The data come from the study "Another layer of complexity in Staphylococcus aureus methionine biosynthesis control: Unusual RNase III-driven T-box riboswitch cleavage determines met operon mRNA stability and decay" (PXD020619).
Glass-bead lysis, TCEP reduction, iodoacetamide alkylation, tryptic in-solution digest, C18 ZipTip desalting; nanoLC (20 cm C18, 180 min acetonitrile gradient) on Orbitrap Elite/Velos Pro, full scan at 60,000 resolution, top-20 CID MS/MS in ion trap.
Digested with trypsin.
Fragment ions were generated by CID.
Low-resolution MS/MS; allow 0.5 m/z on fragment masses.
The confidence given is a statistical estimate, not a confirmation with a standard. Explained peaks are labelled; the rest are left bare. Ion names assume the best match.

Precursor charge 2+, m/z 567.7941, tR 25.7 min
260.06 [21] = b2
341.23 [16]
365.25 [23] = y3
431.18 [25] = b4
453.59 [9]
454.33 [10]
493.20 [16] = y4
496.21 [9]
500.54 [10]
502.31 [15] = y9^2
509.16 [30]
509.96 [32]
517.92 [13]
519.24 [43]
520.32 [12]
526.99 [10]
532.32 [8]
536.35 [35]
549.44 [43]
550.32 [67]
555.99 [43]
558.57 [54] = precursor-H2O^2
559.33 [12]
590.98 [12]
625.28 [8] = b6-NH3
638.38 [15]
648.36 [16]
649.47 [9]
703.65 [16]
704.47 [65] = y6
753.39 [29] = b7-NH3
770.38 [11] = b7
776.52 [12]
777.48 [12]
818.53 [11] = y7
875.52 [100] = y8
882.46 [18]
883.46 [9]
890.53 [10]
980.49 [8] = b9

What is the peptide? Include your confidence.
MQGNPNQPIK[+8.0142]
Assignment confidence: 99%

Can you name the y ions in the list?
y3, y4, y6, y7, y8 and y9.